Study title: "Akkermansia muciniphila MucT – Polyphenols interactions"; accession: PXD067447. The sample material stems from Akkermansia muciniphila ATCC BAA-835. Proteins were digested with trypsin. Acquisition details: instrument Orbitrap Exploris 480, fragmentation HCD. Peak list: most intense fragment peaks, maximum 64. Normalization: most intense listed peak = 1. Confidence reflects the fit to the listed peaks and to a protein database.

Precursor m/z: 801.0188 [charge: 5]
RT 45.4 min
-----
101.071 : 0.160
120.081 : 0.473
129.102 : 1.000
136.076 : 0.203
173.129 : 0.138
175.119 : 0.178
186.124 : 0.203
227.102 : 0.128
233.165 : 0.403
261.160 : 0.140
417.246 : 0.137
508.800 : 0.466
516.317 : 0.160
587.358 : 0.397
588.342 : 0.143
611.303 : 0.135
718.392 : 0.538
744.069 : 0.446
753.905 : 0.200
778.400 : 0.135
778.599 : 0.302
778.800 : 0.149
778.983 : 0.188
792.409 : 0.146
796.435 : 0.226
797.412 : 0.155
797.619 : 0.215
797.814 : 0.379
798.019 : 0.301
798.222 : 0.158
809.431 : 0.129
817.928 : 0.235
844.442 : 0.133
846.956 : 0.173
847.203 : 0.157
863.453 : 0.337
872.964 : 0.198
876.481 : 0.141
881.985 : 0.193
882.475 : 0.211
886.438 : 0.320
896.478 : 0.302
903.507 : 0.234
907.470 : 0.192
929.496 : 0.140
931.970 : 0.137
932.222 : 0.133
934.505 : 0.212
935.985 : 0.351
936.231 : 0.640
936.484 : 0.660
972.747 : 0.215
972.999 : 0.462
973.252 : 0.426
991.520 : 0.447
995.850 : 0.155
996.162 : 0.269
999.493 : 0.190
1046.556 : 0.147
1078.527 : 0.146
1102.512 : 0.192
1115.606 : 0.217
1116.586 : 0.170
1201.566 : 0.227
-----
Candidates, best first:
1) IFDNQHEFAVLVKDDPELQKQFVEDLGKMAVIER 0.99
Modifications: none
Calculated mass: 4000.0404 Da
Mass error: +4.3 ppm
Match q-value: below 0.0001
Organism: Akkermansia muciniphila
Stretches of unproven order: D3-A9, K13-D15, P16-E17, L18-Q19, F22-D25, G27-K28, I32-E33
Explained peaks:
101.071 → imm. Q
120.081 → imm. F
175.119 → y1+
186.124 → GK internal
227.102 → PE internal
233.165 → a2+
261.160 → b2+
417.246 → y3+
508.800 → y9++
516.317 → y4+
587.358 → y5+
718.392 → y6+
744.069 → y19+++
753.905 → y13++
778.400 → y33^5
778.599 → y33^5 13C
778.800 → y33^5 13C2
797.412 → precursor-H2O^5
797.619 → precursor-NH3^5
797.814 → precursor-NH3^5 13C
798.019 → precursor-NH3^5 13C2
798.222 → precursor-NH3^5 13C3
809.431 → y14-NH3++
817.928 → y14++
863.453 → y22+++
872.964 → y15-H2O++
881.985 → y15++
886.438 → b15++
896.478 → y23+++
903.507 → y8+
999.493 → b17++
1102.512 → b9+
1115.606 → y19++
1201.566 → b10+